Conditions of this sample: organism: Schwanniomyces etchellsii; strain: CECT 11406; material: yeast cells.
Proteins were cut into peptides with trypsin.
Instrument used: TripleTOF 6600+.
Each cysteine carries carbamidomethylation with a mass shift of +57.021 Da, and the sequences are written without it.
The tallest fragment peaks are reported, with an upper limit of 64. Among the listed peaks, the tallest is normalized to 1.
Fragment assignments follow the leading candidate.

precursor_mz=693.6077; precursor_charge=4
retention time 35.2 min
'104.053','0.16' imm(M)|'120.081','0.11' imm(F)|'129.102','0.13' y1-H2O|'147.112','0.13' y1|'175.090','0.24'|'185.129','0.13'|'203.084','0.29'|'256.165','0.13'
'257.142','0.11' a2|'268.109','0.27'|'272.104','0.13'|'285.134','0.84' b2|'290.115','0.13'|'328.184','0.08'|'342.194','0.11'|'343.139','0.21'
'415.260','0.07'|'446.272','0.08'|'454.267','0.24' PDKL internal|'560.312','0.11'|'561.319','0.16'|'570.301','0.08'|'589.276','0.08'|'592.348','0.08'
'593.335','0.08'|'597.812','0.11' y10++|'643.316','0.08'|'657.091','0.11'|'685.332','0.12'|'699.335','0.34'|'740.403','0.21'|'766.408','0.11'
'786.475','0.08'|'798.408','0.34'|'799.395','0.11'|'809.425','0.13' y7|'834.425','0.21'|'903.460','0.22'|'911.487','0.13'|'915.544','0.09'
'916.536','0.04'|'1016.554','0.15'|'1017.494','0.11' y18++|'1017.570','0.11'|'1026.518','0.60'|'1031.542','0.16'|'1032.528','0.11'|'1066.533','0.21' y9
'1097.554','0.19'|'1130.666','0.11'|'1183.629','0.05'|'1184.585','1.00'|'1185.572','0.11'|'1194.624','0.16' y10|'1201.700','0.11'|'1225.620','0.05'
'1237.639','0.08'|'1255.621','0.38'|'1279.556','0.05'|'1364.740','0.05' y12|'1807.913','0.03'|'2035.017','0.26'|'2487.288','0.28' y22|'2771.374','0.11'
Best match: FHPDKLPQDITDAVKQEMEAAFIK
Probability correct: 90%
Molecular formula: C125H195N31O38S | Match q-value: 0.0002 | Neutral mass: 2770.402 Da | Order not shown by the fragments: F1-H2, P3-L6, P7-D12, A13-V14, Q16-E17, M18-I23
Probable second peptide in the scan: MASADLVEEFFK/2 at m/z 693.83, with b2 203.084, y5 699.335, y6 798.408, y7 911.487, y8 1026.518, y9 1097.554, y10 1184.585, y11 1255.621